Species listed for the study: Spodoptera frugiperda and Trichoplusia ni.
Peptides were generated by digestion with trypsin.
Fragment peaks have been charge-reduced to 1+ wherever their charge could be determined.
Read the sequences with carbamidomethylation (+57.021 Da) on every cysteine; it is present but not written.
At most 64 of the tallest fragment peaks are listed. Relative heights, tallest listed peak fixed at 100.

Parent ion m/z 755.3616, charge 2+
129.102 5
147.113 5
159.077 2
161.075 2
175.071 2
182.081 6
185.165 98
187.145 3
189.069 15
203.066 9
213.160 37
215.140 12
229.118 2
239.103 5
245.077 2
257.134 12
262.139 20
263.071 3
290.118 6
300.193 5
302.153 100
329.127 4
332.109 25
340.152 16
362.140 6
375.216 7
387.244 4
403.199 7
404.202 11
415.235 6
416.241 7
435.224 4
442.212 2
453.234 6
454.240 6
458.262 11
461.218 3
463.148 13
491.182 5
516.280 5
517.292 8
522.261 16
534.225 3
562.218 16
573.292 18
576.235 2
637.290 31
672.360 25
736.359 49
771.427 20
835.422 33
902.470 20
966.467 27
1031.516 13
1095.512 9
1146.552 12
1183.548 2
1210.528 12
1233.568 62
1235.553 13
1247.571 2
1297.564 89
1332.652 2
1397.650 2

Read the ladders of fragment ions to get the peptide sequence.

A precursor at m/z 755.3616 with charge 2+ means a neutral mass of 1508.709 Da.

Start at 19.018 (water plus a proton) and follow the y series from the C-terminus:
y1 147.113: +128.095 = K
y2 262.139: +115.026 = D
y4 522.261: +260.122 = a gap that may be L/I + M(+15.99), or P + Y (this step gives no order)
y5 637.290: +115.029 = D
y6 736.359: +99.069 = V
y7 835.422: +99.063 = V
y8 966.467: +131.045 = M
y9 1095.512: +129.045 = E
y10 1210.528: +115.016 = D
y11 1297.564: +87.036 = S
End of the y ladder to MH+: 212.15 = a gap that may be L/I + V (this step gives no order)

b ladder, read from the N-terminal end, beginning with a proton (1.007):
b2 213.160: +212.153 = a gap that may be L/I + V (this step gives no order)
b3 300.193: +87.033 = S

Combined: [gap 212.153]SDEMVVD[gap 260.122]DK. These steps give only the mass of each gap.

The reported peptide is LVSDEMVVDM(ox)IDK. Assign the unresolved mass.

212.153: LV, 212.152 by calculation
260.122: M(ox)I, 260.119 by calculation
The peptide's calculated mass is 1508.710 Da.

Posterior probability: 0.99
Explained peaks:
m/z 129.102: y1-H2O
m/z 147.113: y1
m/z 175.071: internal SD-CO
m/z 185.165: a2
m/z 203.066: internal SD
m/z 213.160: b2
m/z 229.118: internal ID
m/z 245.077: internal DE
m/z 262.139: y2
m/z 263.071: internal DM(ox)
m/z 300.193: b3
m/z 332.109: internal SDE
m/z 362.140: internal VDM(ox)
m/z 458.262: y4-CH4SO
m/z 463.148: internal SDEM
m/z 491.182: internal DM(ox)ID
m/z 522.261: y4
m/z 573.292: y5-CH4SO
m/z 637.290: y5
m/z 672.360: y6-CH4SO
m/z 736.359: y6
m/z 771.427: y7-CH4SO
m/z 835.422: y7
m/z 902.470: y8-CH4SO
m/z 966.467: y8
m/z 1031.516: y9-CH4SO
m/z 1095.512: y9
m/z 1210.528: y10
m/z 1233.568: y11-CH4SO
m/z 1297.564: y11